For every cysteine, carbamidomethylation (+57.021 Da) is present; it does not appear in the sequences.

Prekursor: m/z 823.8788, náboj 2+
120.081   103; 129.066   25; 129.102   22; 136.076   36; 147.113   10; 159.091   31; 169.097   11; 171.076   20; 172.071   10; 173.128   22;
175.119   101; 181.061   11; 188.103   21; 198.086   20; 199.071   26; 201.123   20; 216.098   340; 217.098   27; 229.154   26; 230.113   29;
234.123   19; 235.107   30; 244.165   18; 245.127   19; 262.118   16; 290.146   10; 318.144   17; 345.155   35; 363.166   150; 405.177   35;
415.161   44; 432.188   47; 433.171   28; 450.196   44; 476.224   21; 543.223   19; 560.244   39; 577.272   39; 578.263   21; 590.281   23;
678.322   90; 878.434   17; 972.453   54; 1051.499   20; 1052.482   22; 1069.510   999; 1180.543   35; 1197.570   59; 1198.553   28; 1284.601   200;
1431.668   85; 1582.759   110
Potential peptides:
* TNFSQPFFTTWDR	almost certain
Modifications: none
Molecular formula: C77H103N19O22
Precursor mass error: -5.7 ppm
Bond coverage: 10 of 12
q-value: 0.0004
Measured neutral mass: 1645.743 Da
Explained peaks: 120.08 (immonium F), 159.09 (immonium W), 175.12 (y1), 188.10 (a2), 198.09 (b2-H2O), 199.07 (b2-NH3), 216.10 (b2), 217.10 (internal-FS-H2O), 234.12 (internal-NF-CO), 235.11 (internal-FS), 245.13 (internal-PF), 262.12 (internal-NF), 290.15 (y2), 345.16 (b3-H2O), 363.17 (b3), 432.19 (b4-H2O), 433.17 (b4-NH3), 450.20 (b4), 476.22 (y3), 560.24 (b5-H2O), 577.27 (y4), 590.28 (y9-H2O++), 678.32 (y5), 972.45 (y7), 1051.50 (y8-H2O), 1052.48 (b9-H2O), 1069.51 (y8), 1180.54 (y9-NH3), 1197.57 (y9), 1284.60 (y10), 1431.67 (y11)

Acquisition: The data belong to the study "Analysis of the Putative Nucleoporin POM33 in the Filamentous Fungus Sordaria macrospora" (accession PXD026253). Organism(s): Sordaria macrospora. Protease used: trypsin. Data acquired on Q Exactive HF. Where isotope peaks gave a fragment's charge, it was converted to its singly charged m/z.